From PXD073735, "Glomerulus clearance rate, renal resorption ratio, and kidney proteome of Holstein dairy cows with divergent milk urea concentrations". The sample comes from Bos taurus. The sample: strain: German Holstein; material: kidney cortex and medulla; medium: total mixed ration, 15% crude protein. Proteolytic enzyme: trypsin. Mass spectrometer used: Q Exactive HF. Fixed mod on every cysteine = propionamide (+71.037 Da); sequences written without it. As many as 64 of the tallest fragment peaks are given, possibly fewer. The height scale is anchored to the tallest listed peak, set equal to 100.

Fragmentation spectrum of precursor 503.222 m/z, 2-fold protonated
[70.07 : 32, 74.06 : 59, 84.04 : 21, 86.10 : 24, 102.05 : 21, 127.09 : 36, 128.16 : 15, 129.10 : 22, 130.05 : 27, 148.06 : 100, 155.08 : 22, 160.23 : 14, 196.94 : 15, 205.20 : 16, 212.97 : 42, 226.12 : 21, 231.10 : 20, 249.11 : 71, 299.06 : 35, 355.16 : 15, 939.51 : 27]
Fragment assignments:
- y1, 148.06
- y2, 249.11
- b2, 155.08
- b3, 226.12
- b4, 355.16
- y1-H2O, 130.05
- y2-H2O, 231.10
- a2, 127.09
- P immonium, 70.07
- T immonium, 74.06
- E-H2O immonium, 84.04
- E immonium, 102.05
Sequence: GPAETEATTE (very strong)
Bonds covered: 5 of 9; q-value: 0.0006; Species: Bos taurus; Precursor neutral mass: 1004.429 Da; Order not shown by the fragments: G1-P2, T5-T8